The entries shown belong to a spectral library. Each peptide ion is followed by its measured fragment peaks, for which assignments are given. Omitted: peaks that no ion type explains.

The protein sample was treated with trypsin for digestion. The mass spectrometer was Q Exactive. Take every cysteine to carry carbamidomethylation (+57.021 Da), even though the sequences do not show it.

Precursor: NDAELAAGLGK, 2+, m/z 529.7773
pico 84.0448 intens. 57 = immonium E-18
pico 84.0813 intens. 183 = immonium K-17
pico 86.0969 intens. 1000 = immonium L/I
pico 87.0556 intens. 212 = a1
pico 88.0398 intens. 249 = immonium D
pico 102.0551 intens. 69 = immonium E
pico 115.0864 intens. 42 = int. AA-28
pico 129.1023 intens. 255 = y1-18
pico 130.0855 intens. 47 = y1-17
pico 143.0806 intens. 80 = int. AA
pico 143.1176 intens. 55 = int. GL-28
pico 147.1124 intens. 84 = y1
pico 171.1127 intens. 152 = int. GL
pico 187.1076 intens. 553 = y2-17
pico 202.0823 intens. 163 = a2
pico 204.1338 intens. 135 = y2
pico 230.0773 intens. 364 = b2
pico 301.1144 intens. 138 = b3
pico 374.2376 intens. 59 = y4
pico 445.2778 intens. 76 = y5
pico 516.3122 intens. 183 = y6
pico 629.3989 intens. 160 = y7
pico 740.4299 intens. 47 = y8-18
pico 758.4346 intens. 77 = y8
pico 829.4769 intens. 136 = y9
Confidence: 0.99

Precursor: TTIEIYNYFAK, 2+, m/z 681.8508
pico 175.1072 intens. 343 = a2
pico 185.0929 intens. 262 = b2-18
pico 187.1442 intens. 259 = int. TI-28
pico 197.1292 intens. 181 = int. TI-18
pico 201.1237 intens. 202 = y2-17
pico 203.1026 intens. 785 = b2
pico 215.1386 intens. 251 = int. TI
pico 243.1338 intens. 731 = int. IE
pico 278.1134 intens. 196 = int. YN
pico 298.1761 intens. 367 = b3-18
pico 365.2191 intens. 245 = y3
pico 391.2008 intens. 236 = int. IYN
pico 642.3257 intens. 255 = y5
pico 805.3916 intens. 908 = y6
pico 918.4722 intens. 279 = y7
pico 1047.5176 intens. 1000 = y8
Confidence: 0.99

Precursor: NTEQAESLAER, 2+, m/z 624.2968
pico 101.0710 intens. 96 = immonium Q
pico 102.0554 intens. 398 = immonium E
pico 175.1191 intens. 176 = y1
pico 188.1031 intens. 458 = a2
pico 198.0871 intens. 102 = b2-18
pico 216.0983 intens. 1000 = b2
pico 304.1606 intens. 92 = y2
pico 327.1295 intens. 144 = b3-18
pico 375.1943 intens. 235 = y3
pico 575.3151 intens. 164 = y5
pico 704.3581 intens. 451 = y6
pico 775.3942 intens. 754 = y7
pico 886.4278 intens. 113 = y8-17
pico 903.4553 intens. 574 = y8
pico 1032.4919 intens. 413 = y9
Confidence: 0.99

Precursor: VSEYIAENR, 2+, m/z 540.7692
pico 84.0448 intens. 171 = immonium E-18
pico 86.0970 intens. 859 = immonium L/I
pico 102.0551 intens. 659 = immonium E
pico 136.0758 intens. 392 = immonium Y
pico 159.1128 intens. 380 = a2
pico 169.0970 intens. 222 = b2-18
pico 175.1186 intens. 391 = y1
pico 187.1075 intens. 527 = b2
pico 199.0718 intens. 146 = int. SE-18
pico 217.0815 intens. 186 = int. SE
pico 289.1616 intens. 431 = y2
pico 298.1402 intens. 424 = b3-18
pico 316.1498 intens. 155 = b3
pico 489.2385 intens. 925 = y4
pico 602.3254 intens. 834 = y5
pico 765.3871 intens. 1000 = y6
pico 894.4277 intens. 462 = y7
pico 981.4631 intens. 383 = y8
Confidence: 0.99

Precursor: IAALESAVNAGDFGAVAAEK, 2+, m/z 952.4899
pico 147.1130 intens. 73 = y1
pico 157.1332 intens. 101 = a2
pico 185.1281 intens. 546 = b2
pico 256.1653 intens. 970 = b3
pico 347.1927 intens. 139 = y3
pico 385.2058 intens. 186 = int. AALE
pico 418.2274 intens. 421 = y4
pico 517.2965 intens. 116 = y5
pico 645.3569 intens. 134 = y7
pico 656.3641 intens. 147 = b7
pico 792.4263 intens. 419 = y8
pico 964.4691 intens. 492 = y10
pico 1035.5114 intens. 520 = y11
pico 1149.5540 intens. 1000 = y12
pico 1248.6271 intens. 498 = y13
pico 1406.6901 intens. 680 = y15
pico 1518.7223 intens. 137 = y16-17
pico 1535.7377 intens. 402 = y16
Confidence: 0.99

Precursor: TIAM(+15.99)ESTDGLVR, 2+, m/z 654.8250
pico 171.1127 intens. 34 = int. GL
pico 175.1186 intens. 144 = y1
pico 187.1439 intens. 1000 = a2
pico 215.1387 intens. 321 = b2
pico 219.0792 intens. 123 = int. AM(+15.99)
pico 274.1868 intens. 36 = y2
pico 277.0855 intens. 27 = int. M(+15.99)E
pico 286.1754 intens. 76 = b3
pico 348.1221 intens. 83 = int. AM(+15.99)E
pico 444.2930 intens. 171 = y4
pico 512.2394 intens. 28 = y9^2+
pico 515.7600 intens. 78 = y10-64^2+
pico 547.7599 intens. 90 = y10^2+
pico 559.3207 intens. 38 = y5
pico 660.3668 intens. 31 = y6
pico 747.3951 intens. 235 = y7
pico 876.4432 intens. 340 = y8
pico 959.4833 intens. 36 = y9-64
pico 1023.4747 intens. 111 = y9
pico 1030.5188 intens. 153 = y10-64
pico 1094.5128 intens. 243 = y10
Confidence: 0.99